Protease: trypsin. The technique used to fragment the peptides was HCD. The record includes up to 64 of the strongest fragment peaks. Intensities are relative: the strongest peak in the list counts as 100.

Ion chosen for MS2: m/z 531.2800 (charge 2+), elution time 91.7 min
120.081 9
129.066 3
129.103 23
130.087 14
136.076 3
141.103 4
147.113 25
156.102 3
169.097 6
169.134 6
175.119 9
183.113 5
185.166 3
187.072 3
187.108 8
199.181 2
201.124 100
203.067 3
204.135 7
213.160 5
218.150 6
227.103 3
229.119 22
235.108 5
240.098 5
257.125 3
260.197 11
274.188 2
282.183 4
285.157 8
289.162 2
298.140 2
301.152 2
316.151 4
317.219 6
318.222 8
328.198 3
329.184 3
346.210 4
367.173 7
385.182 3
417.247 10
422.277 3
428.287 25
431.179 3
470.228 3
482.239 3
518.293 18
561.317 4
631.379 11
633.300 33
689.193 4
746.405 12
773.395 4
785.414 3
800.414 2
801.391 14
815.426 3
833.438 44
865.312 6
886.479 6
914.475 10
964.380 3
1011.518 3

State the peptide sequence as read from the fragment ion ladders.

With m/z 531.2800 and charge 2+, the precursor has a neutral mass of 1060.545 Da.

For the y series, read from the C-terminus and start from water plus a proton (19.018):
y1 147.113: +128.095 = K
y2 218.150: +71.037 = A
y3 346.210: +128.060 = Q
y4 417.247: +71.037 = A
y5 518.293: +101.046 = T
y6 631.379: +113.086 = L/I
y7 746.405: +115.026 = D
y8 833.438: +87.033 = S
Subtract the last y ion from the whole peptide (MH+): 228.11 = possibly D + L/I, or E + V (order not shown)

b series | from N-terminus | start H+ (1.007):
b2 229.119: +228.112 = possibly D + L/I, or E + V, or M + P (order not shown)
b3 316.151: +87.032 = S
b4 431.179: +115.028 = D

Putting the steps together: [228.112]SDLTAQAK. This is not a full sequence. L is written for L/I.

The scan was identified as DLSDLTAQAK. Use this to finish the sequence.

The gap of 228.112 is DL, calculated 228.111.
Peptide mass: 1060.540 Da (calculated).

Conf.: 99%
Annotated peaks:
- y1, 147.113
- y2, 218.150
- y3, 346.210
- y4, 417.247
- y5, 518.293
- y6, 631.379
- y7, 746.405
- y8, 833.438
- b2, 229.119
- b3, 316.151
- b4, 431.179
- y1-H2O, 129.103
- y1-NH3, 130.087
- y3-H2O, 328.198
- y3-NH3, 329.184
- y8-H2O, 815.426
- b3-H2O, 298.140
- a2, 201.124
- int SD, 203.067
- int TAQ, 301.152